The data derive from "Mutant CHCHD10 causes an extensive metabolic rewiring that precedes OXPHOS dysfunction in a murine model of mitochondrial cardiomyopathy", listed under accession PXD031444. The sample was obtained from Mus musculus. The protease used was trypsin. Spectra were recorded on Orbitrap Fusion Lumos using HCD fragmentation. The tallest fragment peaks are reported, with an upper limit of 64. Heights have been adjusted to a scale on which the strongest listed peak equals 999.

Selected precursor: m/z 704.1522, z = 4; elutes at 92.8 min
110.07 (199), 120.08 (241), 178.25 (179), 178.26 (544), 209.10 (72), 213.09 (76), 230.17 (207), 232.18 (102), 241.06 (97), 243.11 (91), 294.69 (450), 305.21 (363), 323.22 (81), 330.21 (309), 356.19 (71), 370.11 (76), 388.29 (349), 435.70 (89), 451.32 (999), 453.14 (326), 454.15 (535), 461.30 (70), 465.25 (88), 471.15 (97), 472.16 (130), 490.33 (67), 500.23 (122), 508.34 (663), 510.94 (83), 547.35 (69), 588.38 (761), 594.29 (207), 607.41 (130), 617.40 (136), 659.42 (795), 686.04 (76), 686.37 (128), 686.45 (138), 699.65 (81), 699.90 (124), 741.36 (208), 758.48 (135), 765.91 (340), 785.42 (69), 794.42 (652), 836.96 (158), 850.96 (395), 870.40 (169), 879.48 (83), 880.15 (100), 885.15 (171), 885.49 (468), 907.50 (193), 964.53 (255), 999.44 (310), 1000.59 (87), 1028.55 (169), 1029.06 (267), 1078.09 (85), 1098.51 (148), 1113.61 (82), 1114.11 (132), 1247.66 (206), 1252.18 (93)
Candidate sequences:
* (tmtpro)-C(cam)EFEEVK(tmtpro)GILNQVAHK(tmtpro) | 99%
PTMs: a TMTpro tag on the N-terminus, carbamidomethylation on C1, a TMTpro tag on K7 and a TMTpro tag on K16
Precursor error: +2.5 ppm
Share of listed intensity explained: 60%
Protein's organism: Mus musculus
Residues whose order the peaks leave open: none
Fragment assignments:
110.07: immonium H
120.08: immonium F
209.10: internal AH
243.11: internal NQ
294.69: y2++
305.21: intact tag
330.21: y3++
356.19: internal LNQ
451.32: y1
465.25: b1
490.33: internal K(tmtpro)G
588.38: y2
594.29: b2
659.42: y3
699.65: parent-H2O++++
699.90: parent-NH3++++
741.36: b3
758.48: y4
765.91: b7++
785.42: b8-H2O++
794.42: b8++
850.96: b9++
870.40: b4
907.50: b10++
964.53: b11++
999.44: b5
1000.59: y6
1028.55: b12++
1029.06: b12++ 13C
1078.09: b13++
1098.51: b6
1113.61: b14++
1114.11: b14++ 13C